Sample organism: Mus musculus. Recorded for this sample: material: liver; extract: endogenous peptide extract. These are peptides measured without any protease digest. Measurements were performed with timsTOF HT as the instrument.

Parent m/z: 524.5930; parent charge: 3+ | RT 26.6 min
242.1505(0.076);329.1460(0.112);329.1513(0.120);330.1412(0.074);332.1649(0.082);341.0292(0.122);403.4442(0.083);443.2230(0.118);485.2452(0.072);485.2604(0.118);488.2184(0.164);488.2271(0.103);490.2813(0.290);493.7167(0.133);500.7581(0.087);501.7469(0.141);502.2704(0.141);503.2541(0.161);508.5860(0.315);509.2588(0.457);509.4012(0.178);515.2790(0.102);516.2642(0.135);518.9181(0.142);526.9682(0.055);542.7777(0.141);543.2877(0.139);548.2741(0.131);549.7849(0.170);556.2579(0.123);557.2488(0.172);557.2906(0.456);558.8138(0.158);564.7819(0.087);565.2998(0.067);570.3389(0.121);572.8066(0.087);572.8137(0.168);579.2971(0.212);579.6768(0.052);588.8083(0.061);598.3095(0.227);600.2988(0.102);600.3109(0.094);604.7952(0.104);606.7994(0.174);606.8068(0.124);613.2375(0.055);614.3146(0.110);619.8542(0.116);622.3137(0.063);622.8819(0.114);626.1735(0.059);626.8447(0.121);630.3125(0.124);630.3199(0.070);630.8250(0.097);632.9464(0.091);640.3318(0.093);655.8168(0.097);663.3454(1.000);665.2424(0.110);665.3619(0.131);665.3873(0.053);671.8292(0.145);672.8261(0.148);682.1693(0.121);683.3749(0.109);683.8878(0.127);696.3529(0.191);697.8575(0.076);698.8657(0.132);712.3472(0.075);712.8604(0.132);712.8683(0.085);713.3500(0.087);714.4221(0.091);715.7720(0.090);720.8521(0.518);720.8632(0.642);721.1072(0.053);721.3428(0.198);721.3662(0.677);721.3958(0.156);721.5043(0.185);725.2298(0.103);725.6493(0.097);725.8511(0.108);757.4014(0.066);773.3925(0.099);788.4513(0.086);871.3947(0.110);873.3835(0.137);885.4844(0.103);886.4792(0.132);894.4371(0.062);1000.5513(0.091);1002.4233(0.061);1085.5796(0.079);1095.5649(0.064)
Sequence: MDLQDRNEKLFY
Probability correct: 99%
Competing matches: none found
Modified residues: none
Molecular formula: C69H106N18O22S
Calculated monoisotopic mass: 1570.7450 Da
Mass error: +7.7 ppm
Share of listed intensity explained: 26%
Bond coverage: 8 of 11
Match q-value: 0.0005
Source protein: NADP-dependent malic enzyme (Me1, P06801)
Residues: 76-87
Ions assigned:
329.1513	y2
332.1649	a3
485.2604	y7++
488.2184	b4
518.9181	precursor-NH3+++
542.7777	y8++
557.2488	b9-NH3++
570.3389	y4
606.8068	y9++
622.3137	b10++
663.3454	y10++
712.3472	y11-NH3++
720.8632	y11++
721.3662	y11++ M+1
873.3835	b7
1002.4233	b8